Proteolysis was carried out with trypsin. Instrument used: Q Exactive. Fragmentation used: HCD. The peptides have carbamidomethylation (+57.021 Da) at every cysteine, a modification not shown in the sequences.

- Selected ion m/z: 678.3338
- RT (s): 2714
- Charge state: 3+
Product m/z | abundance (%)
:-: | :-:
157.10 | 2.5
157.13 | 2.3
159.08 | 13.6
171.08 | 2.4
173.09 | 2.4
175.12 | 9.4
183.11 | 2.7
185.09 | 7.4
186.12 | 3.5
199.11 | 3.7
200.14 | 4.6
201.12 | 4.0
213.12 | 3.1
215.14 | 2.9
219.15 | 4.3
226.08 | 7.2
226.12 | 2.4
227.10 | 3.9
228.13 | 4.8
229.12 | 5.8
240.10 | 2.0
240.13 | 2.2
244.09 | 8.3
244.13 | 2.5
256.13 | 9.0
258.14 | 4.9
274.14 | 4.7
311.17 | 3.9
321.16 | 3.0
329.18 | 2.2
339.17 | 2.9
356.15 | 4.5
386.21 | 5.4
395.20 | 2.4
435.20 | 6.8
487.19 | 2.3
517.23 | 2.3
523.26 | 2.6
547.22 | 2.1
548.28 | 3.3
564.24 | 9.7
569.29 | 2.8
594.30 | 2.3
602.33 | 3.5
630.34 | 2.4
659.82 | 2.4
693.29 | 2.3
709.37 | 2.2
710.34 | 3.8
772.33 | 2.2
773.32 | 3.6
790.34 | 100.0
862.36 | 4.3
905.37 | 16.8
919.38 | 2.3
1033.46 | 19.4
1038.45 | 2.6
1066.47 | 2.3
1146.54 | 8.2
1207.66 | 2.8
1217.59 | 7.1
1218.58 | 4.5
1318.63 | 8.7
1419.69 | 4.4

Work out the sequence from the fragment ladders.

Precursor at m/z 678.3338 and 3+, hence neutral mass 2031.980 Da.

y ladder as read from the C-terminus, with water plus a proton (19.018) as the base:
y1 175.12: +156.10 = R
y3 435.20: +260.08 = a gap (could be E + M, in either order)
y4 564.24: +129.04 = E
y5 693.29: +129.05 = E
y6 790.34: +97.05 = P
y7 905.37: +115.03 = D
y8 1033.46: +128.09 = K
y9 1146.54: +113.08 = L/I
y10 1217.59: +71.05 = A
y11 1318.63: +101.04 = T
y12 1419.69: +101.06 = T
The last y ion falls 613.30 short of MH+, which corresponds to a stretch that the mass alone does not identify

b series read N-terminus first; origin at a proton (1.007):
b2 159.08: +158.07 = a gap (could be A + S, or G + T, in either order)
b3 258.14: +99.06 = V

Across the two ladders, b 258.14 to the complement of y 1419.69: 356.16 = a stretch that the mass alone does not identify

From these steps alone: {158.07}V{356.16}TTALKDPEE{260.08}R. Each L may be isoleucine.

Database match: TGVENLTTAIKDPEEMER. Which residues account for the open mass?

TG accounts for the 158.07 gap (calc. 158.069).
ENL accounts for the 356.16 gap (calc. 356.170).
ME accounts for the 260.08 gap (calc. 260.083).
The peptide's calculated mass is 2031.978 Da.

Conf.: confident, 99%
Labelled peaks: 157.10 [internal-GV]; 159.08 [b2]; 173.09 [internal-TA]; 175.12 [y1]; 199.11 [internal-PE-CO]; 200.14 [internal-NL-CO]; 201.12 [internal-VE-CO]; 215.14 [internal-LT]; 226.08 [internal-EN-H2O]; 227.10 [internal-PE]; 228.13 [internal-NL]; 229.12 [internal-VE]; 240.13 [b3-H2O]; 244.09 [internal-EN]; 244.13 [internal-KD]; 256.13 [internal-TTA-H2O]; 258.14 [b3]; 274.14 [internal-TTA]; 311.17 [internal-NLT-H2O]; 329.18 [internal-NLT]; 356.15 [internal-PEE]; 435.20 [y3]; 487.19 [internal-PEEM]; 517.23 [y8++]; 547.22 [y4-NH3]; 564.24 [y4]; 659.82 [y11++]; 693.29 [y5]; 710.34 [y12++]; 772.33 [y6-H2O]; 773.32 [y6-NH3]; 790.34 [y6]; 905.37 [y7]; 1033.46 [y8]; 1146.54 [y9]; 1217.59 [y10]; 1318.63 [y11]; 1419.69 [y12]